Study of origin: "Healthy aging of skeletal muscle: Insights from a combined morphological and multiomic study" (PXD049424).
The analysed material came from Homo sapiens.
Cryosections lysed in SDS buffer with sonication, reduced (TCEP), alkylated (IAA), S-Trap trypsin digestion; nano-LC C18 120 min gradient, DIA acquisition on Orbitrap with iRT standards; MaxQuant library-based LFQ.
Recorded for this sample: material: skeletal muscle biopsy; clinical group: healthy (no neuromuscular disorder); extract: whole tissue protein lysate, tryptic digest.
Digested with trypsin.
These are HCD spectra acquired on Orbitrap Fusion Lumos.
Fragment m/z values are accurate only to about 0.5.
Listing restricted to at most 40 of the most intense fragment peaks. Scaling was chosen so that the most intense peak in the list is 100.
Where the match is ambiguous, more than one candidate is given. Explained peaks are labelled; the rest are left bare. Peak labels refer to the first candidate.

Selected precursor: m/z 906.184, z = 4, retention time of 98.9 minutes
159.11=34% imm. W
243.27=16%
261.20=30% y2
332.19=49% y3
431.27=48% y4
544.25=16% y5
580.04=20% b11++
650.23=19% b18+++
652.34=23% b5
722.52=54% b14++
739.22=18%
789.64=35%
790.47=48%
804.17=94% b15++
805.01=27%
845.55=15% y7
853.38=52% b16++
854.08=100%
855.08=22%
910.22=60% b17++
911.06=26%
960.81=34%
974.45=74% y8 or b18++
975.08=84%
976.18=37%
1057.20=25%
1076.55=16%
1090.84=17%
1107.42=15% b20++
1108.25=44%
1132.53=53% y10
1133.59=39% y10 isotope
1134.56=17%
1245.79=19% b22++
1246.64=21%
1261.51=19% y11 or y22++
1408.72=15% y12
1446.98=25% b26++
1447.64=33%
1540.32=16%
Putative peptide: WRPPDHIGAAGLDGYVLEYCFEGTEDWIVANK, 99%
Chemical formula: C166H237N41O49S
Calculated mass: 3620.7035 Da
Explained intensity: 55%
Bonds covered: 15 of 31
Precursor neutral mass: 3620.707 Da